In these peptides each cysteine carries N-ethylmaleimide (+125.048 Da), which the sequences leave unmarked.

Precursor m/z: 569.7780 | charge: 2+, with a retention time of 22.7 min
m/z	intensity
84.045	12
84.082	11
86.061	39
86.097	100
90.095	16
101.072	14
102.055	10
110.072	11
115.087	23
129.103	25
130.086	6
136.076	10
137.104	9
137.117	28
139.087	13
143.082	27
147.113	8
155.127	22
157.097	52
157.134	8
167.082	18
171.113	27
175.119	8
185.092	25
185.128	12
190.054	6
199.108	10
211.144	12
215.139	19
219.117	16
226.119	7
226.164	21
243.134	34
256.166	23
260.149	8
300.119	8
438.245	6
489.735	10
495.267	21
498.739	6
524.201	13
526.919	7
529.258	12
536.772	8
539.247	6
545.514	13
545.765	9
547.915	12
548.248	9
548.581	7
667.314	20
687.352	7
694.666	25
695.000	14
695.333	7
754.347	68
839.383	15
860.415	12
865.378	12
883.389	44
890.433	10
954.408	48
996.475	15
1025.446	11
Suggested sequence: AALESGDGPDAK[Label:13C(6)15N(2)], firm
Calculated mass: 1137.5393 Da | Error: +1.9 ppm | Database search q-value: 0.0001 | Source protein: Protein painting of fourth (Pof, Q9W123) | Taxon: Drosophila melanogaster | Stretches of unproven order: P9-D10
Peak annotations:
84.045	12	imm. E-H2O
84.082	11	?
86.061	39	?
86.097	100	imm. L/I
90.095	16	?
101.072	14	?
102.055	10	imm. E
110.072	11	?
115.087	23	a2
129.103	25	?
130.086	6	?
136.076	10	?
137.104	9	?
137.117	28	y1-H2O
139.087	13	?
143.082	27	b2
147.113	8	?
155.127	22	y1
157.097	52	?
157.134	8	?
167.082	18	?
171.113	27	?
175.119	8	?
185.092	25	?
185.128	12	?
190.054	6	?
199.108	10	?
211.144	12	?
215.139	19	?
219.117	16	?
226.119	7	?
226.164	21	y2
243.134	34	?
256.166	23	b3
260.149	8	?
300.119	8	?
438.245	6	y4
489.735	10	y10-H2O 2+
495.267	21	y5
498.739	6	y10 2+
524.201	13	?
526.919	7	?
529.258	12	b6
536.772	8	?
539.247	6	?
545.514	13	?
545.765	9	?
547.915	12	?
548.248	9	?
548.581	7	?
667.314	20	y7
687.352	7	?
694.666	25	?
695.000	14	?
695.333	7	?
754.347	68	y8
839.383	15	?
860.415	12	?
865.378	12	y9-H2O
883.389	44	y9
890.433	10	?
954.408	48	?
996.475	15	y10
1025.446	11	?

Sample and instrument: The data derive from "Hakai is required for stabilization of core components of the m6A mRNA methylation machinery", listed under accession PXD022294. Biological source: Drosophila melanogaster. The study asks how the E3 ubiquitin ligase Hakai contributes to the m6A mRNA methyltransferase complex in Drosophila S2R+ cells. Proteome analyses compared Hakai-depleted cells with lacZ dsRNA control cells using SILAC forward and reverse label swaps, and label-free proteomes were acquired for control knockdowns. Conditions of this sample: strain: S2R+; material: cells; silac mix: Hakai knockdown (heavy) vs lacZ control knockdown (light), forward. Proteolysis was carried out with trypsin. The mass spectrometer used was Q Exactive Plus, with HCD as the fragmentation method.